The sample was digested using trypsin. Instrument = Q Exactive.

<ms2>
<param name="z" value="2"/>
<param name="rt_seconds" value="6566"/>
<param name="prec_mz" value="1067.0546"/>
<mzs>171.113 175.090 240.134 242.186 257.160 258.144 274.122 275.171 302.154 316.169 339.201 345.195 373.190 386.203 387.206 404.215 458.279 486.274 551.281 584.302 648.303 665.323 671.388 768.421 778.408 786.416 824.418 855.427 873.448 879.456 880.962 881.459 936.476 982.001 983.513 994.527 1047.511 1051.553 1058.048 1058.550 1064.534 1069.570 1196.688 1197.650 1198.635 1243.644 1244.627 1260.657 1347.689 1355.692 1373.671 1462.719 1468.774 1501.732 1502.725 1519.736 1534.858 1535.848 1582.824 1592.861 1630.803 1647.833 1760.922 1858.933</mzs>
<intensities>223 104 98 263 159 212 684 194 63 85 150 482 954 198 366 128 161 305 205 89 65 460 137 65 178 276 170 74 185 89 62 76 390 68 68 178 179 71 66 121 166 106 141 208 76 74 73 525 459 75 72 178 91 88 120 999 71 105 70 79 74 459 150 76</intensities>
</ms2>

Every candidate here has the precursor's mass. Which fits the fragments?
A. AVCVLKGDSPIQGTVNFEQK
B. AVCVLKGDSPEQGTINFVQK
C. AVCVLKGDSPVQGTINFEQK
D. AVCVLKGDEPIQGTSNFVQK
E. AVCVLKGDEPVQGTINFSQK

C: AVCVLKGDSPVQGTINFEQK.

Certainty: 99%
Identified fragments: b2 = 171.113, internal LK = 242.186, y2-H2O = 257.160, y2-NH3 = 258.144, b3 = 274.122, y2 = 275.171, internal VCV = 302.154, internal CVL = 316.169, a4 = 345.195, b4 = 373.190, y3-H2O = 386.203, y3 = 404.215, a5 = 458.279, b5 = 486.274, y4 = 551.281, y5-NH3 = 648.303, y5 = 665.323, b7 = 671.388, y6 = 778.408, b8 = 786.416, y15²⁺ = 824.418, b9 = 873.448, y7 = 879.456, y16²⁺ = 880.962, y16²⁺ isotope = 881.459, y8 = 936.476, y18²⁺ = 982.001, y9-NH3 = 1047.511, b11-H2O = 1051.553, p-H2O²⁺ = 1058.048, p-H2O²⁺ isotope = 1058.550, y9 = 1064.534, b11 = 1069.570, y11 = 1260.657, y12 = 1347.689, b14 = 1355.692, y13 = 1462.719, b15 = 1468.774, y14-H2O = 1501.732, y14-H2O isotope = 1502.725, y14 = 1519.736, b16 = 1582.824, y15-NH3 = 1630.803, y15 = 1647.833, y16 = 1760.922, b18 = 1858.933